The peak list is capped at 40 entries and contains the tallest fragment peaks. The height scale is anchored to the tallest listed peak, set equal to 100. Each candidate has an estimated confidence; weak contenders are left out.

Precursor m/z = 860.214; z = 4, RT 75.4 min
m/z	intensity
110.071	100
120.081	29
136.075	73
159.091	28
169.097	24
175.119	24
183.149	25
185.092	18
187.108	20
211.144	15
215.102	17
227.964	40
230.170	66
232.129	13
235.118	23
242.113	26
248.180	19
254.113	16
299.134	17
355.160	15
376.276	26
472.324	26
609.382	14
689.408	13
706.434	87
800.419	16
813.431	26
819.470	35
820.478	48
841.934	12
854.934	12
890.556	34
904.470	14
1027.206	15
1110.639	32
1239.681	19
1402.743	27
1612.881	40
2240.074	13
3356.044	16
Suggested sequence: [+229.1629]-TTGIVLDSGDGVSH[+57.0215]TVPIYEGYALPHAILR, outside chance
Matched peaks: imm H at 110.071 | imm Y at 136.075 | int. VS-H2O at 169.097 | y1 at 175.119 | int. PI-CO at 183.149 | int. VS at 187.108 | int. PI at 211.144 | intact tag at 230.170 | int. PH at 235.118 | y4 at 472.324 | y5 at 609.382 | y6-NH3 at 689.408 | y6 at 706.434 | b15-H2O²⁺ at 854.934 | y8 at 890.556 | b16-H2O²⁺ at 904.470 | y10 at 1110.639 | y11 at 1239.681 | y12 at 1402.743 | y14 at 1612.881

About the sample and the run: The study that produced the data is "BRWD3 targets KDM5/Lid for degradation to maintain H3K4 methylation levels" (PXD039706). The specimen is from Drosophila melanogaster. Conditions of this sample: material: embryos; time: 18-24 h after egg laying; extract: anti-HA immunoprecipitation; mixed conditions: BRWD3-HA IP and Oregon-R control IP, 3 replicates each. Cleaved with trypsin. Data were collected with HCD fragmentation on Orbitrap Fusion.